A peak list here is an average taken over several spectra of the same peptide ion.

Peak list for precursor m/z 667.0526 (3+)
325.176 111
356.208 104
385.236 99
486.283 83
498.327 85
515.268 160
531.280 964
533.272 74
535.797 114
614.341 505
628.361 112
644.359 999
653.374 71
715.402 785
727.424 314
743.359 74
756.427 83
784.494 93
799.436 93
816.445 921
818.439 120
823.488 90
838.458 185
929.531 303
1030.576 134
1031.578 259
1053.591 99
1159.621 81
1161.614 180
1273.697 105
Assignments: 531.28 y5+, 644.36 y6+, 715.40 y7+, 816.45 y8+, 929.53 y9+, 1030.58 y10+, 1159.62 y11+, 515.27 b5+, 614.34 b6+, 727.42 b7+, 325.18 b3-H2O+, 823.49 b8-NH3+, 356.21 int LIE, 385.24 int TAVL
Ranking:
- TIQTAVLIETLTALGAEVR (confidence 0.99)
Elemental formula: C88H155N23O29 | Matched intensity: 75% | Bonds covered: 10 of 18

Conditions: The sample was prepared from Zea mays. Precursors were fragmented using CID.